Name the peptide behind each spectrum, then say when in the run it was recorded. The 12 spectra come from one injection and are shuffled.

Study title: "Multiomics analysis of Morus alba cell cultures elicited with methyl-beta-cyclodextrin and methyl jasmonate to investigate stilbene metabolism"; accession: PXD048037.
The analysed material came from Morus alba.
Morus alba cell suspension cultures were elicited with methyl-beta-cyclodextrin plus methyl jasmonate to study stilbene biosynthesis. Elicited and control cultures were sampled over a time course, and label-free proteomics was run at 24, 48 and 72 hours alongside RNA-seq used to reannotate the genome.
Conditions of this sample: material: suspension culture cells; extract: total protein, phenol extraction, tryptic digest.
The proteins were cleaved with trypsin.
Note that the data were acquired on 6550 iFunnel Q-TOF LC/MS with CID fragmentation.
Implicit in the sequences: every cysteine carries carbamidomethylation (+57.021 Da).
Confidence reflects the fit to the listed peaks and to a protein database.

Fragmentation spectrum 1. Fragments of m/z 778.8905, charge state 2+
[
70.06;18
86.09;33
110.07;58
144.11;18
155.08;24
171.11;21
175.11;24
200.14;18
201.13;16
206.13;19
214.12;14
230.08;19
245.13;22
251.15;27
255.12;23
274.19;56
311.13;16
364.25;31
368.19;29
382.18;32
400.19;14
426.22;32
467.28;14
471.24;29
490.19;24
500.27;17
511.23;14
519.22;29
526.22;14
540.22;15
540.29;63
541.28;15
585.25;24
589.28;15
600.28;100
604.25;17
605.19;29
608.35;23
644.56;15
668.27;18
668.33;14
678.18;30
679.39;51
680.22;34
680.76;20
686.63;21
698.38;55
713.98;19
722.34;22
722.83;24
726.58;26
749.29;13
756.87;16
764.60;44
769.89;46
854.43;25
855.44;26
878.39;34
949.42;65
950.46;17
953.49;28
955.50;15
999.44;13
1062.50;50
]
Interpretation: IMLHLASSDDAEVR (99%)
Peak labels:
* 86.09 = imm L/I
* 110.07 = imm H
* 245.13 = b(2)
* 274.19 = y(2)
* 589.28 = y(5)
* 600.28 = y(11)²⁺
* 608.35 = b(5)
* 679.39 = b(6)
* 722.34 = y(13)²⁺
* 722.83 = y(13)²⁺ isotope
* 769.89 = p-H2O²⁺
* 878.39 = y(8)
* 949.42 = y(9)
* 950.46 = b(9)-H2O
* 1062.50 = y(10)
RT: 45.8 min

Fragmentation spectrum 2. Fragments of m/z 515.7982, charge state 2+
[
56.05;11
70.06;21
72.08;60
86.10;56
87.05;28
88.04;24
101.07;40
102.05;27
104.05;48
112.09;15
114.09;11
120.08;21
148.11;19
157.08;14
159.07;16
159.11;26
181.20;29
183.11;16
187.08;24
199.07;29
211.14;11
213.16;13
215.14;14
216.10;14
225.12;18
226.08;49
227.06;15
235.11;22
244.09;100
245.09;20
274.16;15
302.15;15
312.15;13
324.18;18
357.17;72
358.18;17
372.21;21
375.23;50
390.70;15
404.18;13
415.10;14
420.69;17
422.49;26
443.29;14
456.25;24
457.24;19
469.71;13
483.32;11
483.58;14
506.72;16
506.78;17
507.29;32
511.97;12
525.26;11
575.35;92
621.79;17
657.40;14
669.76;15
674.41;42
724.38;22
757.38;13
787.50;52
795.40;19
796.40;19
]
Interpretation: NELVSLLSR (98%)
Peak labels:
* 72.08 = imm V
* 86.10 = imm L/I
* 87.05 = a(1)
* 102.05 = imm E
* 112.09 = imm R-NH3
* 213.16 = int. LV
* 216.10 = a(2)
* 226.08 = b(2)-H2O
* 227.06 = b(2)-NH3
* 244.09 = b(2)
* 357.17 = b(3)
* 375.23 = y(3)
* 506.78 = p-H2O²⁺
* 507.29 = p-NH3²⁺
* 525.26 = b(5)-H2O
* 575.35 = y(5)
* 657.40 = y(6)-NH3
* 674.41 = y(6)
* 787.50 = y(7)
RT: 61.1 min

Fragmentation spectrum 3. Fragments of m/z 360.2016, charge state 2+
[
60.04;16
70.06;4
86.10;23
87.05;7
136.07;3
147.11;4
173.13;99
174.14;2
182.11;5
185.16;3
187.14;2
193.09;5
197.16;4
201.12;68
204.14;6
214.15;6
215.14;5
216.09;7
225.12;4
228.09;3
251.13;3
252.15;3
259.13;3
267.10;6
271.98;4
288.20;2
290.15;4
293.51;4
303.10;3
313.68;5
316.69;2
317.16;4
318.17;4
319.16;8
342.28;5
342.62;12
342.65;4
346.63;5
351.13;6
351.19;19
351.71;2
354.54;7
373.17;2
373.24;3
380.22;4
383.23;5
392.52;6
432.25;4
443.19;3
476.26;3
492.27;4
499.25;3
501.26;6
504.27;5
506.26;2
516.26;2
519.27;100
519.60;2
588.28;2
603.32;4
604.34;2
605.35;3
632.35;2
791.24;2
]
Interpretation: SLSIDGK (98%)
Peak labels:
* 60.04 = imm S
* 86.10 = imm L/I
* 147.11 = y(1)
* 173.13 = a(2)
* 201.12 = b(2)
* 204.14 = y(2)
* 319.16 = y(3)
* 351.19 = p-H2O²⁺
* 373.17 = int. SIDG
* 383.23 = b(4)-H2O
* 432.25 = y(4)
* 501.26 = y(5)-H2O
* 516.26 = b(5)
* 519.27 = y(5)
* 632.35 = y(6)
RT: 20.6 min

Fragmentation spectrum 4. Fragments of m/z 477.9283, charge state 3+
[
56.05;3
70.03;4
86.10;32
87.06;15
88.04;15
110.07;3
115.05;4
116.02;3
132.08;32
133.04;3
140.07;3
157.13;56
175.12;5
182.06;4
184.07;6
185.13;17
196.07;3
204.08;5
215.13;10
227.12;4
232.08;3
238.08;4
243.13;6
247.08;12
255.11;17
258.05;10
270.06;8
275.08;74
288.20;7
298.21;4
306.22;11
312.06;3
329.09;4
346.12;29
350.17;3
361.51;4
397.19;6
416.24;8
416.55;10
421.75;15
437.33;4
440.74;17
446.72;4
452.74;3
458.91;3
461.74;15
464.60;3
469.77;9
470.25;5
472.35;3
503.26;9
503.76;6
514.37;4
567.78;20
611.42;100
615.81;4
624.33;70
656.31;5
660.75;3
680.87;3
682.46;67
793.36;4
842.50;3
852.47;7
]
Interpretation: AILELVHSAEHGR (99%)
Peak labels:
* 86.10 = imm L/I
* 110.07 = imm H
* 157.13 = a(2)
* 175.12 = y(1)
* 185.13 = b(2)
* 298.21 = b(3)
* 397.19 = y(7)²⁺
* 446.72 = y(8)²⁺
* 503.26 = y(9)²⁺
* 567.78 = y(10)²⁺
* 615.81 = y(11)-NH3²⁺
* 624.33 = y(11)²⁺
* 656.31 = y(6)
* 680.87 = y(12)²⁺
* 793.36 = y(7)
Apparently also in the isolation window: NCAPLILR (2+), giving b(2) 275.08, y(2) 288.20, b(3) 346.12, y(4) 514.37, y(5) 611.42, y(6) 682.46
RT: 43.2 min

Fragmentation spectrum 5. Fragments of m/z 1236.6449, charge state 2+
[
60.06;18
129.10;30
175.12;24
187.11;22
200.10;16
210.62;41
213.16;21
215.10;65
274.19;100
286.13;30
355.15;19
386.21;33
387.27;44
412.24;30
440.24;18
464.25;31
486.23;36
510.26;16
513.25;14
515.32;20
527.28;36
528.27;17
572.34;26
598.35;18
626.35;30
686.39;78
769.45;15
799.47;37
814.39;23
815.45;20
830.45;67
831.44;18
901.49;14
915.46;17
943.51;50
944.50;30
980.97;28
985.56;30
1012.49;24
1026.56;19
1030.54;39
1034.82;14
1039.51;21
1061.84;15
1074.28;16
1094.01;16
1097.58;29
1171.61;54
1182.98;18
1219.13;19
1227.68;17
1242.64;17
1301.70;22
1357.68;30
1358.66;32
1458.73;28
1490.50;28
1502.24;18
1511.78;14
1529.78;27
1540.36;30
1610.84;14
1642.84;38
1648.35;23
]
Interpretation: DVAQLVGFLATDAGEWINGQIVR (99%)
Peak labels:
* 175.12 = y(1)
* 187.11 = a(2)
* 200.10 = int. AQ
* 213.16 = int. LV
* 215.10 = b(2)
* 274.19 = y(2)
* 286.13 = b(3)
* 387.27 = y(3)
* 486.23 = int. GEWI
* 510.26 = b(5)-NH3
* 515.32 = y(4)
* 527.28 = b(5)
* 572.34 = y(5)
* 598.35 = a(6)
* 626.35 = b(6)
* 686.39 = y(6)
* 799.47 = y(7)
* 830.45 = b(8)
* 915.46 = y(17)-NH3²⁺
* 943.51 = b(9)
* 985.56 = y(8)
* 1097.58 = b(11)-H2O
* 1171.61 = y(10)
* 1242.64 = y(11)
* 1357.68 = y(12)
* 1358.66 = b(14)
* 1458.73 = y(13)
* 1511.78 = y(14)-H2O
* 1529.78 = y(14)
* 1642.84 = y(15)
RT: 127.7 min

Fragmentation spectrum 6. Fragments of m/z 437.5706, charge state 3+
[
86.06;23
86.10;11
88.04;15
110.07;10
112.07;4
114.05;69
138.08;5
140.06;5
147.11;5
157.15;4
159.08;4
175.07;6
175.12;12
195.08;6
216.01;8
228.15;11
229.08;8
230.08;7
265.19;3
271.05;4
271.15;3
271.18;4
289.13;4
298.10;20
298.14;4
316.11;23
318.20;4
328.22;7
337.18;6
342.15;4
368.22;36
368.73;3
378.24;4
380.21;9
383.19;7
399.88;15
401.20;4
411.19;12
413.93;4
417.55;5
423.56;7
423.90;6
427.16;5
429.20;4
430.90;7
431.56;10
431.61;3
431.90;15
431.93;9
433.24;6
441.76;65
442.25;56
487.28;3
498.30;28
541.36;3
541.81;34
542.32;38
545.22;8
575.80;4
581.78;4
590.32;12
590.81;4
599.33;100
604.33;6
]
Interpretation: (+42.01)-ADSIFGHPLRR (99%)
Peak labels:
* 86.06 = a(1)
* 86.10 = imm L/I
* 88.04 = imm D
* 110.07 = imm H
* 114.05 = b(1)
* 175.12 = y(1)
* 229.08 = b(2)
* 271.18 = y(4)²⁺
* 298.10 = b(3)-H2O
* 316.11 = b(3)
* 368.22 = y(6)²⁺
* 411.19 = b(4)-H2O
* 429.20 = b(4)
* 431.56 = p-H2O³⁺
* 431.90 = p-NH3³⁺
* 433.24 = y(7)-NH3²⁺
* 441.76 = y(7)²⁺
* 498.30 = y(8)²⁺
* 541.36 = y(4)
* 541.81 = y(9)²⁺
* 542.32 = y(9)²⁺ isotope
* 590.32 = y(10)-H2O²⁺
* 590.81 = y(10)-NH3²⁺
* 599.33 = y(10)²⁺
RT: 51.2 min

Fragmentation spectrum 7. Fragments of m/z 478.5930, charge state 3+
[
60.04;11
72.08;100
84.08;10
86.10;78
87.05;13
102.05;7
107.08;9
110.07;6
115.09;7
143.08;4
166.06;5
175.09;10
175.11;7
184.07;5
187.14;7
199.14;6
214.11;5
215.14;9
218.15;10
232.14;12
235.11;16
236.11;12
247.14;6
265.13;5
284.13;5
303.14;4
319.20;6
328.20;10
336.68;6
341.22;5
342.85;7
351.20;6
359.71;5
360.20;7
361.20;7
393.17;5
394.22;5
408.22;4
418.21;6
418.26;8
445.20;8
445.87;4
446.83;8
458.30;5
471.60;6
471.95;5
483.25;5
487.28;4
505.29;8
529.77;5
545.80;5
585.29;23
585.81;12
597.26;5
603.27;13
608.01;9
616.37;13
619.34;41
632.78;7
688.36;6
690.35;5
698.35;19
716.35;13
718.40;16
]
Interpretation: GPEFATIVNSVTAK (99%)
Peak labels:
* 60.04 = imm S
* 72.08 = imm V
* 86.10 = imm L/I
* 102.05 = imm E
* 187.14 = int. TI-CO
* 215.14 = int. TI
* 218.15 = y(2)
* 284.13 = b(3)
* 319.20 = y(3)
* 351.20 = y(7)-NH3²⁺
* 359.71 = y(7)²⁺
* 418.26 = y(4)
* 445.20 = int. PEFA
* 487.28 = y(5)-H2O
* 505.29 = y(5)
* 603.27 = b(6)
* 619.34 = y(6)
* 688.36 = a(7)
* 698.35 = b(7)-H2O
* 716.35 = b(7)
* 718.40 = y(7)
RT: 65.8 min

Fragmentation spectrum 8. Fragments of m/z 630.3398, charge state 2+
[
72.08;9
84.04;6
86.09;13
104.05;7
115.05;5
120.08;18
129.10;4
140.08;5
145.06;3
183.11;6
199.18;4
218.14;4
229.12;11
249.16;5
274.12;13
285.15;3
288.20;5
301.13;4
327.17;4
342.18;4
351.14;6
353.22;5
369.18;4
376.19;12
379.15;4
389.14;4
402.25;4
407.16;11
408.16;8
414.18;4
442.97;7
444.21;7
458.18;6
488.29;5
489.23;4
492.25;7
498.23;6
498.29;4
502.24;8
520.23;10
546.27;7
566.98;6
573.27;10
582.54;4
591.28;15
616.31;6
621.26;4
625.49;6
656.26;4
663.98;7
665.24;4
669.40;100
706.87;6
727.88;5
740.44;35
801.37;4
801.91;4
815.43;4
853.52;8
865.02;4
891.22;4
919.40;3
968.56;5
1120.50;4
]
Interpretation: GSFDLAPGLNLR (99%)
Peak labels:
* 86.09 = imm L/I
* 120.08 = imm F
* 145.06 = b(2)
* 274.12 = b(3)-H2O
* 288.20 = y(2)
* 376.19 = int. FDL
* 389.14 = b(4)-H2O
* 402.25 = y(3)
* 407.16 = b(4)
* 492.25 = a(5)
* 502.24 = b(5)-H2O
* 520.23 = b(5)
* 573.27 = b(6)-H2O
* 591.28 = b(6)
* 669.40 = y(6)
* 740.44 = y(7)
* 853.52 = y(8)
* 968.56 = y(9)
RT: 68.1 min

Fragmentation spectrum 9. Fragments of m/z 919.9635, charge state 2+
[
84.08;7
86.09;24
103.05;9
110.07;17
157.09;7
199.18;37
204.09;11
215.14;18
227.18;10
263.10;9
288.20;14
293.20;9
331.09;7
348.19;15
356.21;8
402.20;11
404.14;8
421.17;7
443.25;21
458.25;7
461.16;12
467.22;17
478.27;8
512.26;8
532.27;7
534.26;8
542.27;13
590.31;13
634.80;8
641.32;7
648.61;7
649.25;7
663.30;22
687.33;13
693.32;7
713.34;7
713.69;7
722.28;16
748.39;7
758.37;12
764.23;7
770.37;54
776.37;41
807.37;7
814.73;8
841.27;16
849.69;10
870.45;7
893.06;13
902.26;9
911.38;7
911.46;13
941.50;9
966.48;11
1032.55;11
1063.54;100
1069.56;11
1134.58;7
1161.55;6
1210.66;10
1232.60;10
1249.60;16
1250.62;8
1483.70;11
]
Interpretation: ILESFDAPPVPSFEYK (99%)
Peak labels:
* 84.08 = imm K-NH3
* 86.09 = imm L/I
* 199.18 = a(2)
* 227.18 = b(2)
* 263.10 = int. FD
* 421.17 = int. SFDA
* 443.25 = b(4)
* 532.27 = y(9)²⁺
* 590.31 = b(5)
* 687.33 = b(6)-H2O
* 748.39 = a(7)
* 758.37 = b(7)-H2O
* 770.37 = y(6)
* 776.37 = b(7)
* 911.46 = p-NH3²⁺
* 966.48 = y(8)
* 1063.54 = y(9)
* 1069.56 = b(10)
* 1134.58 = y(10)
* 1232.60 = y(11)-NH3
* 1249.60 = y(11)
* 1483.70 = y(13)
RT: 75.1 min

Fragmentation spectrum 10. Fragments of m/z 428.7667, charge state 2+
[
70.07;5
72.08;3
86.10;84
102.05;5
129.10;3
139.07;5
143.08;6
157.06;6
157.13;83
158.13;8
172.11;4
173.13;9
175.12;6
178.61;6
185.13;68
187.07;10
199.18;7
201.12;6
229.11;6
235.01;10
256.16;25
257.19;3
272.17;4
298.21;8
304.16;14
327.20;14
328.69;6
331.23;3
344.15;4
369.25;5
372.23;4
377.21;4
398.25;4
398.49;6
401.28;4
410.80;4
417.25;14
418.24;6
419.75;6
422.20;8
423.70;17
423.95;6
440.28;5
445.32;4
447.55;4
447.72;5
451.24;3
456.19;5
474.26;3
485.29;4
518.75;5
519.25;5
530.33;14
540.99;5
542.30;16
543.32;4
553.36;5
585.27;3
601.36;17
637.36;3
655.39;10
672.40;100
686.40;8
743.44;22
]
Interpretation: LAAALIER (99%)
Peak labels:
* 86.10 = imm L/I
* 143.08 = int. AA
* 157.13 = a(2)
* 175.12 = y(1)
* 185.13 = b(2)
* 256.16 = b(3)
* 298.21 = int. ALI
* 304.16 = y(2)
* 327.20 = b(4)
* 372.23 = y(7)²⁺
* 417.25 = y(3)
* 419.75 = p-H2O²⁺
* 440.28 = b(5)
* 530.33 = y(4)
* 553.36 = b(6)
* 601.36 = y(5)
* 655.39 = y(6)-NH3
* 672.40 = y(6)
* 743.44 = y(7)
RT: 38.1 min

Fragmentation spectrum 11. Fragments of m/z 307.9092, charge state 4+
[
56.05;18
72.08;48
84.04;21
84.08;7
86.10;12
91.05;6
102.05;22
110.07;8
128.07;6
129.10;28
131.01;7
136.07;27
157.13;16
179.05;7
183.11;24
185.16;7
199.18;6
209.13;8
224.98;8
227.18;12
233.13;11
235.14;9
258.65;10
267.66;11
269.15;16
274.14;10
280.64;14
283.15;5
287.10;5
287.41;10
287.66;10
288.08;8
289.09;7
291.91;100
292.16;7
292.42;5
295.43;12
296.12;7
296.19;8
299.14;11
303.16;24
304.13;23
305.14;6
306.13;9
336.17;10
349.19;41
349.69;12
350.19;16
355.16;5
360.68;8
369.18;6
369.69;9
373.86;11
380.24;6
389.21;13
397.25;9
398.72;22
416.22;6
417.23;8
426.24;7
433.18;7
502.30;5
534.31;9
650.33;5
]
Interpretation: M(+15.99)GVEVYHHLK (98%)
Peak labels:
* 72.08 = imm V
* 84.08 = imm K-NH3
* 86.10 = imm L/I
* 102.05 = imm E
* 110.07 = imm H
* 129.10 = y(1)-H2O
* 136.07 = imm Y
* 233.13 = y(5)³⁺
* 267.66 = y(4)²⁺
* 291.91 = p-CH4SO⁴⁺
* 292.16 = p-CH4SO⁴⁺ isotope
* 304.13 = b(3)
* 349.19 = y(5)²⁺
* 397.25 = y(3)
* 398.72 = y(6)²⁺
* 433.18 = b(4)
* 534.31 = y(4)
RT: 19.9 min

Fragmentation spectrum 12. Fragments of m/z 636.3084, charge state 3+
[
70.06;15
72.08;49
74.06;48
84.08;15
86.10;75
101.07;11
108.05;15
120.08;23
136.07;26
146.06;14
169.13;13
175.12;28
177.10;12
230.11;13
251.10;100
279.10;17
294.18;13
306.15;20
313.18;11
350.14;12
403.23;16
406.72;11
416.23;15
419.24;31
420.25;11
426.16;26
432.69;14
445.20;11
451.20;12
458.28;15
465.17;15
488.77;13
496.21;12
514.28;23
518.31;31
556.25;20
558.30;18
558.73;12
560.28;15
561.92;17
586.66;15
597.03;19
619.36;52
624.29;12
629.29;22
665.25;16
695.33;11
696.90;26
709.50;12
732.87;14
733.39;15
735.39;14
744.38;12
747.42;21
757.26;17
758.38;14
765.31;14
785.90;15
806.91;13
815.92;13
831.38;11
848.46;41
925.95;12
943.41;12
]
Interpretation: DYFGQYGEVTQTVIMR (99%)
Peak labels:
* 72.08 = imm V
* 74.06 = imm T
* 86.10 = imm L/I
* 101.07 = imm Q
* 120.08 = imm F
* 136.07 = imm Y
* 175.12 = y(1)
* 230.11 = int. TQ
* 251.10 = a(2)
* 279.10 = b(2)
* 306.15 = y(2)
* 419.24 = y(3)
* 426.16 = b(3)
* 465.17 = b(4)-H2O
* 496.21 = int. YFGQ
* 518.31 = y(4)
* 558.30 = y(10)-H2O²⁺
* 619.36 = y(5)
* 732.87 = y(13)-NH3²⁺
* 747.42 = y(6)
* 848.46 = y(7)
RT: 71.8 min